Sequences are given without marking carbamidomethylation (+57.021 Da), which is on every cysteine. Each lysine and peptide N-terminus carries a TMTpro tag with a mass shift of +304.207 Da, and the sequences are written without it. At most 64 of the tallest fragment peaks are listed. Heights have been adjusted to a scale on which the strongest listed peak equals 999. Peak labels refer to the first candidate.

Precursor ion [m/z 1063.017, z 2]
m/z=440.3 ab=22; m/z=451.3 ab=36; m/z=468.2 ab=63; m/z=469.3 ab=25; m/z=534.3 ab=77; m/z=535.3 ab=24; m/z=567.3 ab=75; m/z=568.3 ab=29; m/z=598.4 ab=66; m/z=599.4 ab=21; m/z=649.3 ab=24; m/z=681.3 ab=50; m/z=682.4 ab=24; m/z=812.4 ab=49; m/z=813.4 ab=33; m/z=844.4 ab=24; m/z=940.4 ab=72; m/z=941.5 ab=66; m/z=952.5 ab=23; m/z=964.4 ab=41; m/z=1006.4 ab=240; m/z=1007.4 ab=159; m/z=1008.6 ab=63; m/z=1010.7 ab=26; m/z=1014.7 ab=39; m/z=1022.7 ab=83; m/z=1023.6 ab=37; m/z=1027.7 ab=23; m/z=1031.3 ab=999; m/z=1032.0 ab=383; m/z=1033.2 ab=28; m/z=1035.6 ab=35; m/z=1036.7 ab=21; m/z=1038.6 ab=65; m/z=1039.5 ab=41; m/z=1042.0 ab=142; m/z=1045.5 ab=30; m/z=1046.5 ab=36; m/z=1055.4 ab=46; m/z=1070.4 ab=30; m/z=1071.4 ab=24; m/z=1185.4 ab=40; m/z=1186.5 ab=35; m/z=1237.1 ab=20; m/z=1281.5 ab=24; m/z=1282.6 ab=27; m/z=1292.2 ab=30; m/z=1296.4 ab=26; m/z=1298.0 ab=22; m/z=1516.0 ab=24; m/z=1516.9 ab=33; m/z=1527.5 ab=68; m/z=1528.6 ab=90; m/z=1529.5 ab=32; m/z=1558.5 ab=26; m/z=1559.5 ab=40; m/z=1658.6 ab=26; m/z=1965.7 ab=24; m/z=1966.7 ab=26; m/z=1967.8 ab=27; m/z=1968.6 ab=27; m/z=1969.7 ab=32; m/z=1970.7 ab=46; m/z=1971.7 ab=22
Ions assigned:
* 451.3 = y1
* 598.4 = y2
* 844.4 = y4
* 1070.4 = y6
* 1185.4 = y7
* 1558.5 = y10
* 468.2 = b1
* 567.3 = b2
* 681.3 = b3
* 812.4 = b4
* 940.4 = b5
* 1055.4 = b6
* 1281.5 = b8
* 1527.5 = b10
* 1296.4 = y8-NH3
* 1038.6 = b6-NH3
* 440.3 = a1
* 469.3 = b1 13C
* 568.3 = b2 13C
* 599.4 = y2 13C
* 682.4 = b3 13C
* 813.4 = b4 13C
* 1039.5 = b6-NH3 13C
* 1071.4 = y6 13C
* 1186.5 = y7 13C
Peptide call: YVNMQDPEMDM(+15.99)K (probable)
Modifications: oxidation on M11
Calculated monoisotopic mass: 2124.0187 Da
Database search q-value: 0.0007
Source protein: NADH dehydrogenase [ubiquinone] iron-sulfur protein 8, mitochondrial (NDUFS8, O00217)
Measured neutral mass: 2124.019 Da
Order not fixed by the main ion series: P7-E8, M9-D10

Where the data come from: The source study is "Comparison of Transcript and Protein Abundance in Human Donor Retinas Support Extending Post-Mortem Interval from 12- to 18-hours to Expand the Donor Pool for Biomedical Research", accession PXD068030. The sample was prepared from Homo sapiens. Sample details: material: retina (macular punch inferior to fovea); mixed in multiplex: post-mortem interval 12 h and 18 h, 7 donors; fraction: high pH fraction 22% acetonitrile. Digestion was done with trypsin. Precursors were fragmented using CID; instrument: Orbitrap Eclipse. Fragment m/z values are accurate only to about 0.5.